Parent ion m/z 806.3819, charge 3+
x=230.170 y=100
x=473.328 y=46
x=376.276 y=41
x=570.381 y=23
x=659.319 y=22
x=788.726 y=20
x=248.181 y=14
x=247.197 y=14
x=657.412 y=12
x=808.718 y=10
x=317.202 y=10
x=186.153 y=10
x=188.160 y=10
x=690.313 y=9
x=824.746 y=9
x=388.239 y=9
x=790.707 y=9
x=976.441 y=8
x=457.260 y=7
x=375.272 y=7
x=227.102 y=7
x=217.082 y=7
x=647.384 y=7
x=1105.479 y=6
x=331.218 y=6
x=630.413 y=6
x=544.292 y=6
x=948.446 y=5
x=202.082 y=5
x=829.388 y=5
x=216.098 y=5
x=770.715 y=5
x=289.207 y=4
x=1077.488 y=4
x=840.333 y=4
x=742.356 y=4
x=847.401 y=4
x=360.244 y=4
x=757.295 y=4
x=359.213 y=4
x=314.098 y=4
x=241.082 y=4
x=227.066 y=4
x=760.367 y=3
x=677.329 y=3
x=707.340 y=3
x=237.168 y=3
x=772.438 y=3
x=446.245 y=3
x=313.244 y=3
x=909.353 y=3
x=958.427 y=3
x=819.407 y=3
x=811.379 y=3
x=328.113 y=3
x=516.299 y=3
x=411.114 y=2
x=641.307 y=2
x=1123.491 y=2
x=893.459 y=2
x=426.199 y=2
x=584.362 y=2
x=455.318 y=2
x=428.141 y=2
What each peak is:
230.170: tag ion
237.168: y2(2+)
289.207: a1
317.202: b1
360.244: a2
376.276: y1
388.239: b2
455.318: y2-H2O
457.260: b3-H3PO4
473.328: y2
544.292: b4-H3PO4
570.381: y3
657.412: y4
659.319: b5-H3PO4
757.295: b5
760.367: b6-H3PO4
772.438: y5
840.333: b6-H2O
847.401: b7-H3PO4
976.441: b8-H3PO4
1105.479: b9-H3PO4
Match: [+229.1629]-SAS[+79.9663]SDTSEELNSQDSPPK[+229.1629] (65%); else [+229.1629]-SASS[+79.9663]DTSEELNSQDSPPK[+229.1629] (20%); else another sequence or form (15%)
From protein: Na(+)/H(+) exchange regulatory cofactor NHE-RF1 (NHERF1, O14745) | Position in protein: 288-305 | Protein's organism: Homo sapiens

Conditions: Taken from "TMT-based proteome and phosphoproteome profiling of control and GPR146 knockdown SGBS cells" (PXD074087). Material from Homo sapiens was analysed. Conditions of this sample: strain: SGBS; material: preadipocyte cells; extract: TiO2-enriched phosphopeptides; multiplexed conditions: control and GPR146 knockdown, 3 replicates each. Enzymatic digestion was performed using trypsin. The spectra come from Orbitrap Fusion Lumos, and fragmentation was by HCD.